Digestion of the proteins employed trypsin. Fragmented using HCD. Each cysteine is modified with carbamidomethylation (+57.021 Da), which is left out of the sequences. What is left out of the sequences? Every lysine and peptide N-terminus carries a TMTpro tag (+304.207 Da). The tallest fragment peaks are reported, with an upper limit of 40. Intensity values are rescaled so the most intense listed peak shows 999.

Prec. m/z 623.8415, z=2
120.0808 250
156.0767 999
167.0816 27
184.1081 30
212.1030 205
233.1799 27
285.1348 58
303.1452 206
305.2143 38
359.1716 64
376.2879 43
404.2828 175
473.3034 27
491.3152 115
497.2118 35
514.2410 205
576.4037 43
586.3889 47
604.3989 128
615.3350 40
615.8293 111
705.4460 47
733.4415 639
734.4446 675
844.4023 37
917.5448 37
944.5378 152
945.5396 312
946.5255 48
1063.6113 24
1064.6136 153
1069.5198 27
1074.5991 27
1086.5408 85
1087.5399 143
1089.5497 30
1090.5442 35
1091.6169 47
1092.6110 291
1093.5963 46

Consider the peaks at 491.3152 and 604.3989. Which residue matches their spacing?
The peaks are 113.0837 apart, matching leucine or isoleucine (L/I) with residue mass 113.0841.

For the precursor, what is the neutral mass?
Using (m/z − 1.00728) × 2, the mass is 1245.668 Da.

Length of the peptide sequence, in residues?
8 amino acid residues.

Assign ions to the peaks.
120.0808 Imm-F
156.0767 y1
184.1081 PN-28 internal
212.1030 PN internal
285.1348 y2-18
303.1452 y2
305.2143 cleaved tag
359.1716 PNF internal
376.2879 a1
404.2828 b1
473.3034 b2-18
491.3152 b2
497.2118 y4-17
514.2410 y4
576.4037 a3
586.3889 b3-18
604.3989 b3
705.4460 a4
733.4415 b4
944.5378 b6

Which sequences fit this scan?
1. VSIEPNFH [99%]

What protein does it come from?
CCR4-NOT transcription complex subunit 1 (Cnot1, Q6ZQ08), residues 1138 to 1145.

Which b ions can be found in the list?
b1, b2, b3, b4 and b6.